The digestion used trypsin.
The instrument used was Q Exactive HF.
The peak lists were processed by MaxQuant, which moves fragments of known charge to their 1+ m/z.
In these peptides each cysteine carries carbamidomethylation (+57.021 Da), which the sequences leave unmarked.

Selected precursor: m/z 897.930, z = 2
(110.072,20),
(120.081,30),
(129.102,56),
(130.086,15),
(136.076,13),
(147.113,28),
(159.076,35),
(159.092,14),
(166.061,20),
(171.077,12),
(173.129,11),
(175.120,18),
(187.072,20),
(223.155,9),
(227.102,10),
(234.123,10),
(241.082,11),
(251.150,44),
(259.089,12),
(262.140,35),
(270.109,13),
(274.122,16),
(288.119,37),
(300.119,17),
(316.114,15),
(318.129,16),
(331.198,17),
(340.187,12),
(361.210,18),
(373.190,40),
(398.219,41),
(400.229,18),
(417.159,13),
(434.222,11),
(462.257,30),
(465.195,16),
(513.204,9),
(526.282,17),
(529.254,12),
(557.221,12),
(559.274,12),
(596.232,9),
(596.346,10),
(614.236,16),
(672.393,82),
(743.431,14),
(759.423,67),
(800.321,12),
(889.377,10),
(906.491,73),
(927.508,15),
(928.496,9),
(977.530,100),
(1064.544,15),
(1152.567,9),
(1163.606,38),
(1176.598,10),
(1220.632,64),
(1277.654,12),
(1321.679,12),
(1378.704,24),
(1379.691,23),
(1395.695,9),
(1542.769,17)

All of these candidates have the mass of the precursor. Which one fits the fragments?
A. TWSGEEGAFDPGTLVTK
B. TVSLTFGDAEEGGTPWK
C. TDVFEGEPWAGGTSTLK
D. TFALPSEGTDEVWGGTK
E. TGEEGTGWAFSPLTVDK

Answer: E (TGEEGTGWAFSPLTVDK).

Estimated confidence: 99%
Assignments: 120.081 immonium F, 129.102 y1-H2O, 130.086 y1-NH3, 147.113 y1, 159.076 b2, 159.092 immonium W, 187.072 internal GE, 262.140 y2, 270.109 b3-H2O, 288.119 b3, 316.114 internal GEE, 361.210 y3, 417.159 b4, 462.257 y4, 557.221 b6-H2O, 614.236 b7-H2O, 672.393 y6, 759.423 y7, 800.321 b8-H2O, 889.377 b9, 906.491 y8, 977.530 y9, 1163.606 y10, 1220.632 y11, 1321.679 y12, 1378.704 y13